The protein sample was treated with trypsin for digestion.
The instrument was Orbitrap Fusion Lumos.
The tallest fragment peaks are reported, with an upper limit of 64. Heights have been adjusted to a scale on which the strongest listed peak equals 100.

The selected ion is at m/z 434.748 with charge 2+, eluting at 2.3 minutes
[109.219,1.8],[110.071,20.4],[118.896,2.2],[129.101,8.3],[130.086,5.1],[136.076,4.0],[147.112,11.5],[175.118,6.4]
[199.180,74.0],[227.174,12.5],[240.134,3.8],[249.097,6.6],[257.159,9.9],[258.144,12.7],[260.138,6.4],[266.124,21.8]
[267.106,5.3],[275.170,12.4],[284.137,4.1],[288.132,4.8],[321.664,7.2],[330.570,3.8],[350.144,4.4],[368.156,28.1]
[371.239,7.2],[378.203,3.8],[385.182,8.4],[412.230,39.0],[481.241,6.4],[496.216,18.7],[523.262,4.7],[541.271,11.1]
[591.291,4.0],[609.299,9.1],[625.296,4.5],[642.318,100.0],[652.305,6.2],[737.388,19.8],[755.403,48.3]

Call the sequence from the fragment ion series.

The precursor is at m/z 434.748, its charge is 2+, and its neutral mass is 867.481 Da.

y ladder, read from the C-terminal end, beginning with water plus a proton (19.018):
y1 147.112: +128.094 = K
y2 275.170: +128.058 = Q
y3 412.230: +137.060 = H
y4 541.271: +129.041 = E
y5 642.318: +101.047 = T
y6 755.403: +113.085 = L/I
Remaining mass between the last y ion and MH+: 113.09 = L/I

The peptide assignment is ILTEHQK, for which the calculated mass is 867.481 Da. Telling L from I takes more than these masses.

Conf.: firm, 99%
Annotation:
ion	m/z
y1	147.112
y2	275.170
y3	412.230
y4	541.271
y5	642.318
y5++	321.664
y6	755.403
y6++	378.203
b2	227.174
y1-H2O	129.101
y1-NH3	130.086
y2-H2O	257.159
y2-NH3	258.144
y4-H2O	523.262
y5-NH3	625.296
y6-H2O	737.388
a2	199.180
internal EH-H2O	249.097
internal HQ	266.124
internal EH	267.106
internal TEH-H2O	350.144
internal TEH	368.156
internal LTEH	481.241
internal TEHQ	496.216
imm H	110.071